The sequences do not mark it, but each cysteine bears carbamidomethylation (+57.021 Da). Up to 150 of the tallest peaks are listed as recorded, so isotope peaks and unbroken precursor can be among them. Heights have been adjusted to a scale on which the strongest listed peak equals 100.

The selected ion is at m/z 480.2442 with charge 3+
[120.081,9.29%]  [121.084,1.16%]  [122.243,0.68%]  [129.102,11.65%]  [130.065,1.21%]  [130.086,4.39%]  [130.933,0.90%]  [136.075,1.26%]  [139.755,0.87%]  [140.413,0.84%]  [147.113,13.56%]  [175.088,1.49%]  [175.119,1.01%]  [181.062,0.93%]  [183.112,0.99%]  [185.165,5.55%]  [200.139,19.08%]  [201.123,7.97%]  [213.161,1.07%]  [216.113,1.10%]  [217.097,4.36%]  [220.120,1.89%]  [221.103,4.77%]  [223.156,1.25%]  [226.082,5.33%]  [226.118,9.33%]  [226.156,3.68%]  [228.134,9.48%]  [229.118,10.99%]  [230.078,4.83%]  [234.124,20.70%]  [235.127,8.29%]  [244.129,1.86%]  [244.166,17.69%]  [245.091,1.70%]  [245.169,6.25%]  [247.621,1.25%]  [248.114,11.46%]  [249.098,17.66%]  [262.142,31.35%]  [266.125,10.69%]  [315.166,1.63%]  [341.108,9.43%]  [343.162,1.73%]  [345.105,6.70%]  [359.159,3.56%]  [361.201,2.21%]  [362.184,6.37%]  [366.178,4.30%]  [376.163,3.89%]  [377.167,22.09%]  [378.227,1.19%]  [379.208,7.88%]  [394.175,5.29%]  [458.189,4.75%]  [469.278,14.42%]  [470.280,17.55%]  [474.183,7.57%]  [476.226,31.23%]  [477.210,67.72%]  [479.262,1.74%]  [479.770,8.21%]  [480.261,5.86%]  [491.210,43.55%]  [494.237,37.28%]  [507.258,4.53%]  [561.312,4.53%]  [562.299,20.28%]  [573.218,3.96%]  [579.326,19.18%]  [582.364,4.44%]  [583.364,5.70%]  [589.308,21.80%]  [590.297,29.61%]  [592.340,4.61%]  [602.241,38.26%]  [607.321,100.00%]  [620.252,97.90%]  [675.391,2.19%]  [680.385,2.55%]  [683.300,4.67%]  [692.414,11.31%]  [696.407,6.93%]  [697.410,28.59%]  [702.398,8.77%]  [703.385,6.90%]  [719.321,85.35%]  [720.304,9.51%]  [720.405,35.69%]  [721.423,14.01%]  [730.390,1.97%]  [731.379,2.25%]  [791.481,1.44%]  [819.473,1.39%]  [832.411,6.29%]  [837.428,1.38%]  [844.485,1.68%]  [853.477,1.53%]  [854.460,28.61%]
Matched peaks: 147.113: y1 +K | 262.142: y2 +D | 377.167: y3 +D | 491.210: y4 +N | 620.252: y5 +E | 719.321: y6 +V | 832.411: y7 +L | 266.125: b2 +QH | 379.208: b3 +L | 494.237: b4 +D | 247.621: b4²⁺ | 607.321: b5 +L | 720.405: b6 +L | 819.473: b7 +V | 129.102: y1-H2O | 130.086: y1-NH3 | 244.129: y2-H2O | 359.159: y3-H2O | 474.183: y4-NH3 | 602.241: y5-H2O | 248.114: b2-H2O | 249.098: b2-NH3 | 361.201: b3-H2O | 362.184: b3-NH3 | 476.226: b4-H2O | 477.210: b4-NH3 | 589.308: b5-H2O | 590.297: b5-NH3 | 702.398: b6-H2O | 703.385: b6-NH3 | 579.326: a5 | 692.414: a6 | 791.481: a7 | 185.165: internal LV-CO | 201.123: internal LD-CO | 213.161: internal LV | 229.118: internal LD | 230.078: internal ND | 343.162: internal VEN | 345.105: internal NDD | 366.178: internal HLD | 458.189: internal VEND | 479.262: internal HLDL
Interpretation: QHLDLLVENDDK, probability 99%
Mods: none
Formula: C61H99N17O23
Error: +0.6 ppm
Explained intensity: 70%
Cleavages seen: 10 of 11
Neutral mass: 1437.711 Da
Order not fixed by the main ion series: Q1-H2

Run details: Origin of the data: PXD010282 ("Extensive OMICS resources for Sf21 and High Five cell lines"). Organisms in this study: Spodoptera frugiperda and Trichoplusia ni. Sample details: strain: High Five; material: cells; extract: tryptic peptides, high pH reversed-phase prefractionated; method: MaxQuant Andromeda peak list, HCD FTMS. Proteolytic enzyme: trypsin. Multiply charged fragments may be listed at their singly charged m/z, since the data were charge-deconvoluted.